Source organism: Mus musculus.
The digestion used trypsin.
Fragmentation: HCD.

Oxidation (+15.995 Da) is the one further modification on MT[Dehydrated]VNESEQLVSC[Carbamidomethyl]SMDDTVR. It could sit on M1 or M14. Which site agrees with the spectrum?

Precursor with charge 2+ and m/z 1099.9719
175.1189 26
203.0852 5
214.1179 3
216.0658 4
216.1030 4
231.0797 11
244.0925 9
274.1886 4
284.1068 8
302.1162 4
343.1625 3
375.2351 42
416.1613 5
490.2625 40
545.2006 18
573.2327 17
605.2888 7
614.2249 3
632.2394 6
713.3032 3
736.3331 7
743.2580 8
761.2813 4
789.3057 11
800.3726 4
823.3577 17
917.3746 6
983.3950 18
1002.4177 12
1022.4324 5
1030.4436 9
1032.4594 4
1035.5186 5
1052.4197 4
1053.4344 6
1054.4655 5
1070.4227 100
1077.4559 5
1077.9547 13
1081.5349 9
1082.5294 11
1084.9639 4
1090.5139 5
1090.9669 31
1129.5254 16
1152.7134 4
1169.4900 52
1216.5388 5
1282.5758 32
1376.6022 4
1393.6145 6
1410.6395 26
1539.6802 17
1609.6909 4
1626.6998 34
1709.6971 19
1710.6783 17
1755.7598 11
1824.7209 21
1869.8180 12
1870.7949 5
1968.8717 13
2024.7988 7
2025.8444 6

It is M1, and not M14, that fits y9 at 1070.4227, y10 at 1169.4900 and y14 at 1626.6998. The site of modification is M1; the peptide is M[Oxidation]T[Dehydrated]VNESEQLVSC[Carbamidomethyl]SMDDTVR.

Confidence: 90%
Assigned peaks: 1070.4227 -> y9 | 1169.4900 -> y10 | 375.2351 -> y3 | 490.2625 -> y4 | 1626.6998 -> y14 | 1282.5758 -> y11 | 1090.9669 -> p-H2O++ | 175.1189 -> y1 | 1410.6395 -> y12 | 1824.7209 -> b16 | 1709.6971 -> b15 | 983.3950 -> y8 | 823.3577 -> y7 | 573.2327 -> b5 | 1539.6802 -> y13 | 1129.5254 -> b10 | 1968.8717 -> y17 | 1869.8180 -> y16 | 231.0797 -> b2 | 1755.7598 -> y15 | 789.3057 -> b7 | 1030.4436 -> b9 | 244.0925 -> int NE | 736.3331 -> y6 | 605.2888 -> y5 | 2024.7988 -> b18 | 917.3746 -> b8 | 1393.6145 -> y12-NH3 | 1216.5388 -> b11 | 203.0852 -> a2 | 1609.6909 -> y14-NH3 | 1052.4197 -> y9-H2O | 1376.6022 -> b12 | 274.1886 -> y2 | 343.1625 -> int VNE | 214.1179 -> int VN